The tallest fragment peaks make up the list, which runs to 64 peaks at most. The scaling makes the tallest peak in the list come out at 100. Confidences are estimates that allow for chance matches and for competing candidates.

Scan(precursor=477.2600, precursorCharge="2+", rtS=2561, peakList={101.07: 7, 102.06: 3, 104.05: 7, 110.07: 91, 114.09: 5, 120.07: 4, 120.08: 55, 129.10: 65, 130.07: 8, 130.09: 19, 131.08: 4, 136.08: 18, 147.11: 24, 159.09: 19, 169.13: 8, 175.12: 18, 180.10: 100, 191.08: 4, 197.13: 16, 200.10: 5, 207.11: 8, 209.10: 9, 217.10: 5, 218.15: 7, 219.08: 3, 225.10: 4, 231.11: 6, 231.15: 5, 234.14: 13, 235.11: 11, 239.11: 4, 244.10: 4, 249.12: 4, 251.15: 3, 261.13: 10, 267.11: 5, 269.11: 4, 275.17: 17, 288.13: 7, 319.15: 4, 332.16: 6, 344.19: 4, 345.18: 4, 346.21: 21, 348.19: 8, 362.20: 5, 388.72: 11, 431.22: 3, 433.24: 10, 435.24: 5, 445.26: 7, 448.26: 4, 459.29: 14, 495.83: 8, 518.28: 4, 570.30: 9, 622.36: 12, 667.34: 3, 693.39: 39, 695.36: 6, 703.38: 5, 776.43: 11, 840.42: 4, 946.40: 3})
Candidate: LM(ox)AYLAGAK - very high, 99%
PTMs: oxidation on M2
Matched intensity: 37%
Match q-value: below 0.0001
Protein: PAX-interacting protein 1 (PAXIP1, Q6ZW49)
Order taken from the database: none
Interpreted peaks:
129.10 → y_1-18
693.39 → y_7
147.11 → y_1
346.21 → y_4
130.09 → y_1-17
136.08 → immonium Y
275.17 → y_3
197.13 → b_2-64
459.29 → y_5
622.36 → y_6
776.43 → y_8-64
261.13 → b_2
348.19 → internal AYL
104.05 → immonium M
218.15 → y_2
332.16 → b_3
200.10 → internal AGA
840.42 → y_8

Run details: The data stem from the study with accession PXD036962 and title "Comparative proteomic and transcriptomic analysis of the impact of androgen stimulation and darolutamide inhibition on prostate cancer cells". Source organism: Homo sapiens. Experimental condition: strain: VCaP; material: prostate cancer cell line. The digesting enzyme was trypsin. Instrument: Q Exactive Plus, HCD.